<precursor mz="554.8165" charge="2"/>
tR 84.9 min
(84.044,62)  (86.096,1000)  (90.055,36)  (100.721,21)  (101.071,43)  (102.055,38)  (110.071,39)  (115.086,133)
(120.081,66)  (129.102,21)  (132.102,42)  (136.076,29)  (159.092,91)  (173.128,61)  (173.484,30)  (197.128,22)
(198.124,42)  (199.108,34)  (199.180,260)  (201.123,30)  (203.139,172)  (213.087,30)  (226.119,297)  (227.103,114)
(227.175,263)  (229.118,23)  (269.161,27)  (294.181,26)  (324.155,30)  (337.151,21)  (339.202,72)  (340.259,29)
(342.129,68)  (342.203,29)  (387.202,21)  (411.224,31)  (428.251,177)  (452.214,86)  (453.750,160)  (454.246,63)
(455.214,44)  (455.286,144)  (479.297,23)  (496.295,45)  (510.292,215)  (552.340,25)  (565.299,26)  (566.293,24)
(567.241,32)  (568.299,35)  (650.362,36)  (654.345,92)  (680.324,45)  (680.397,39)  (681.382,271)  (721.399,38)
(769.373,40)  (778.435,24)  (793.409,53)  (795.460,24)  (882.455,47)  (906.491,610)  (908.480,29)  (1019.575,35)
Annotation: [(90.055, "y_1 +A"), (203.139, "y_2 +I"), (428.251, "y_4 +PQ"), (654.345, "y_6 +PE"), (769.373, "y_7 +D"), (882.455, "y_8 +I"), (227.175, "b_2 +LL"), (340.259, "b_3 +I"), (455.286, "b_4 +D"), (552.340, "b_5 +P"), (681.382, "b_6 +E"), (778.435, "b_7 +P"), (906.491, "b_8 +Q"), (1019.575, "b_9 +I"), (411.224, "y_4-NH3"), (199.180, "a_2"), (198.124, "internal-PQ-CO"), (199.108, "internal-PE-CO"), (201.123, "internal-ID-CO"), (213.087, "internal-DP"), (226.119, "internal-PQ"), (227.103, "internal-PE"), (229.118, "internal-ID"), (324.155, "internal-PEP"), (339.202, "internal-PQI"), (342.129, "internal-DPE"), (342.203, "internal-LID"), (452.214, "internal-PEPQ"), (455.214, "internal-IDPE"), (565.299, "internal-PEPQI"), (84.044, "E-H2O immonium"), (86.096, "L/I immonium"), (101.071, "Q immonium"), (102.055, "E immonium")]
Peptide: LLIDPEPQIA
ID confidence: 0.99
Other contenders: none close
Mods: none; Calculated mass: 1107.6176 Da; Share of listed intensity explained: 74%; Protein: Condensin complex subunit 1 (NCAPD2, Q15021); Residues: 1137-1146; Organism: Homo sapiens; Precursor neutral mass: 1107.618 Da

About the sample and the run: The sample material stems from Homo sapiens. Recorded for this sample: run type: fraction series; strain: SK-N-MC expressing HLA-A*02:01; material: cells; health: Ewing sarcoma; treatment: interferon gamma; dose: 100 IU/mL; time: 24 h; extract: HLA class I peptides (bb7.2 immunoprecipitation); fraction: 2. Data were acquired on peptides that had not been treated with a protease. Which instrument and fragmentation? Orbitrap Fusion and HCD.